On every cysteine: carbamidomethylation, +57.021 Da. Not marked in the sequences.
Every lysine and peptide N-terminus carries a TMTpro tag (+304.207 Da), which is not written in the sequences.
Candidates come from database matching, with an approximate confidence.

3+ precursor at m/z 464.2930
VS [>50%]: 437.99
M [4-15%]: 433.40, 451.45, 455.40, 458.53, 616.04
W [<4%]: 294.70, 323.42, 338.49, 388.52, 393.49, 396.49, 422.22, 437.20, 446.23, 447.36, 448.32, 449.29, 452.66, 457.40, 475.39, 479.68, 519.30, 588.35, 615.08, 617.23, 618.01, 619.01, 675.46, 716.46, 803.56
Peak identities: 451.45 y1 | 338.49 y3 2+ | 433.40 y1-H2O | 457.40 b2-H2O | 458.53 p-H2O 3+
Proposed sequence: AVLQSHK
How sure: very strong, 99%
Chemical formula: C50[13C]14H109N13[15N]4O16; Calculated mass: 1389.8589 Da; Precursor mass error: -1.3 ppm; Bonds covered: 2 of 6; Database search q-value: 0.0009; Species: Homo sapiens; Precursor neutral mass: 1389.857 Da; Stretches of unproven order: A1-Q4, S5-H6

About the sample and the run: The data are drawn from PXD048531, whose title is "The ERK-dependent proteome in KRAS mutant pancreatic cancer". The sample was obtained from Homo sapiens. Peptides were produced with trypsin as the protease. Fragment spectra were generated by CID and measured on Orbitrap Fusion Lumos. The fragment scans are low resolution (about ±0.5 m/z).